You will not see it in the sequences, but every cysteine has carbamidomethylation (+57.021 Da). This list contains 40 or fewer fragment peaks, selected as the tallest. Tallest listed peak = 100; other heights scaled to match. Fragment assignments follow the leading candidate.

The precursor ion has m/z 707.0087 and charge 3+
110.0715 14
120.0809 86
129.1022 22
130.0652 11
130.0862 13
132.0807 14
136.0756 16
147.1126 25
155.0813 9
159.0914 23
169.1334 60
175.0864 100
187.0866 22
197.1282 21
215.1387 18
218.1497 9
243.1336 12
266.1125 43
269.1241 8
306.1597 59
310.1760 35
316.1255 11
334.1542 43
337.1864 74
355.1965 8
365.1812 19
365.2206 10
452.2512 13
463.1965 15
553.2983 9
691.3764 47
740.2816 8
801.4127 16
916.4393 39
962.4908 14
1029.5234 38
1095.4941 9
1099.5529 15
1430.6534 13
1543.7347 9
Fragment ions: 110.0715 imm(H), 120.0809 imm(F), 129.1022 y1-18, 130.0862 y1-17, 136.0756 imm(Y), 147.1126 y1, 159.0914 imm(W), 215.1387 internal EI-28, 243.1336 internal EI, 269.1241 internal PNG, 306.1597 a2, 310.1760 y2, 316.1255 internal WE, 334.1542 b2, 463.1965 b3, 691.3764 y6, 962.4908 y9, 1099.5529 y10, 1430.6534 y13, 1543.7347 y14
Peptide call: FWEIISDEHGVDPNGIYK (near certain)
PTMs: none; Precursor mass error: -0.7 ppm; Bonds covered: 9 of 17; Neutral mass: 2118.004 Da; Stretches of unproven order: F1-W2, S6-E8, G10-D12, P13-I16

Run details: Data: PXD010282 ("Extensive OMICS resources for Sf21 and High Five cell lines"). The study covers Spodoptera frugiperda and Trichoplusia ni. The sample: strain: Sf21; material: cells; extract: tryptic peptides, high pH reversed-phase prefractionated; method: MaxQuant Andromeda peak list, HCD FTMS. Proteolysis: trypsin. These are deconvoluted peaks, so an ion of higher charge, the precursor included, can appear at its 1+ m/z.